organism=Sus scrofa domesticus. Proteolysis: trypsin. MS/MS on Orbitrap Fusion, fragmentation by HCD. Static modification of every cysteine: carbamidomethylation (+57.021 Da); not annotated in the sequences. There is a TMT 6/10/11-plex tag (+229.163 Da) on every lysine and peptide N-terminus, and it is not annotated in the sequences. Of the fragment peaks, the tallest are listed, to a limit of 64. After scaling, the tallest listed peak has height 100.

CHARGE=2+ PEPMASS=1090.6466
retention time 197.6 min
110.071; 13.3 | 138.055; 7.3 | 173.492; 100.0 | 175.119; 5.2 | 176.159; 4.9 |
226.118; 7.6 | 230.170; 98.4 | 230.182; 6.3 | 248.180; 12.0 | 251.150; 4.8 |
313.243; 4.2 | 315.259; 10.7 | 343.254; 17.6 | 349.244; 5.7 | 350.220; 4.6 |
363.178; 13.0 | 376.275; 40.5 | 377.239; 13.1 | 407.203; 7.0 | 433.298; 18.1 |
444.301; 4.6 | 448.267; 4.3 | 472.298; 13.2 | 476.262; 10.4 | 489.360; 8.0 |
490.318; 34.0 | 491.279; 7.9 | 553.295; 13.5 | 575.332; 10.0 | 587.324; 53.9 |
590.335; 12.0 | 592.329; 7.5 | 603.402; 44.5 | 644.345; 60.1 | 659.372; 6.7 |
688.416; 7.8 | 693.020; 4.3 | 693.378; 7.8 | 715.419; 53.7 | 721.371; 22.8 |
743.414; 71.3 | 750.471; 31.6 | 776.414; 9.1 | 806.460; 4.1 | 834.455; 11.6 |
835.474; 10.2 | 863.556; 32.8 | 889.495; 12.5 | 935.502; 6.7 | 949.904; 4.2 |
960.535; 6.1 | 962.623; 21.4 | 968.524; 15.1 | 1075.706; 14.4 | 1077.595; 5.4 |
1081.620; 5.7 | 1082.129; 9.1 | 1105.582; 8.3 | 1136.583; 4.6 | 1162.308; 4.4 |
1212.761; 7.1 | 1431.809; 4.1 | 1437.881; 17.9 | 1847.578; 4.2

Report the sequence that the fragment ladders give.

Precursor neutral mass is 2179.279 Da (m/z 1090.6466, charge state 2+).

For the y series, read from the C-terminus and start from water plus a proton (19.018):
y1 376.275: +357.257 = K(+229.16)
y2 433.298: +57.023 = G
y3 490.318: +57.020 = G
y4 603.402: +113.084 = L/I
y5 750.471: +147.069 = F
y6 863.556: +113.085 = L/I
y7 962.623: +99.067 = V
y8 1075.706: +113.083 = L/I
y9 1212.761: +137.055 = H
y11 1437.881: +225.120 = possibly P + Q
The last y ion falls 742.40 short of MH+, which corresponds to unidentified residues

b ions read from the N-terminal end; the starting point is a proton (1.007):
b1 343.254: +342.247 = L/I with the terminal +229.16
b2 472.298: +129.044 = E
b3 587.324: +115.026 = D
b4 644.345: +57.021 = G
b5 743.414: +99.069 = V
b7 968.524: +225.110 = possibly P + Q
b8 1105.582: +137.058 = H

Putting the steps together: LEDGV(225.110 Da)HLVLFLGGK. This is not a full sequence. L stands for leucine or isoleucine, which have the same mass.

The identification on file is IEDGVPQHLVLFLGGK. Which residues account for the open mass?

225.110: PQ, 225.111 by calculation
Its calculated mass is 2179.277 Da, and the precursor gives 2179.279.

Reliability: high
Interpreted peaks:
immonium H: 110.07
internal PQ: 226.12
intact tag: 230.17
internal HL: 251.15
a1: 315.26
b1: 343.25
internal HLV: 350.22
internal PQH: 363.18
y1: 376.28
y2: 433.30
a2: 444.30
b2: 472.30
internal PQHL: 476.26
y3: 490.32
b8^2: 553.30
internal PQHLV: 575.33
b3: 587.32
y4: 603.40
b4: 644.35
b10^2: 659.37
internal PQHLVL: 688.42
a5: 715.42
b5: 743.41
y5: 750.47
y6: 863.56
y7: 962.62
b7: 968.52
y8: 1075.71
a8: 1077.60
precursor-17^2: 1082.13
b8: 1105.58
y9: 1212.76
y11: 1437.88
Another precursor seems to contribute: FNTEITAENLTINLK (2+), giving y2 489.36, b2 491.28, b3 592.33, b4 721.37, b5 834.46, b6 935.50